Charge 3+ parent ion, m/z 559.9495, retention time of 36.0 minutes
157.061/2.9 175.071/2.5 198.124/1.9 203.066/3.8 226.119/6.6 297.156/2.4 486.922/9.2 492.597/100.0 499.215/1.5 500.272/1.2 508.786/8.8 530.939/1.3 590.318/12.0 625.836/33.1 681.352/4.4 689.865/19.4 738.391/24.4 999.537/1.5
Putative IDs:
  SDPQAYPYLRQPSR (prob. 0.90)
PTMs: none | Molecular formula: C74H112N22O23 | Precursor mass error: -0.2 ppm | Explained intensity: 95% | Bonds covered: 6 of 13 | Taxon: Chlamydomonas reinhardtii | Observed mass: 1676.827 Da | Residues whose order the peaks leave open: P7-R14
Labelled peaks:
492.597  y12 3+
625.836  y10 2+
738.391  y12 2+
689.865  y11 2+
590.318  y9 2+
508.786  y8 2+
226.119  PQ internal
681.352  y11-NH3 2+
203.066  b2
175.071  a2
297.156  PQA internal
198.124  PQ-CO internal
999.537  y8-NH3
499.215  b5
530.939  y13 3+
500.272  y8-NH3 2+

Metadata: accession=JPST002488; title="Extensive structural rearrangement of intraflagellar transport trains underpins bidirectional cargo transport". Organism(s): Chlamydomonas reinhardtii. Sample conditions: strain: CC-4422 (dhc1b-3, mt+); genotype: dhc1b-3 temperature-sensitive dynein-2 heavy chain mutant; material: cilia; treatment: 34 °C for 10 hours, in situ DSSO cross-linking; medium: Tris-acetate-phosphate (TAP); extract: DSSO cross-linked peptides, size exclusion chromatography fraction; fraction: SEC B12. Cleaved with trypsin. MS/MS acquired on Orbitrap Eclipse.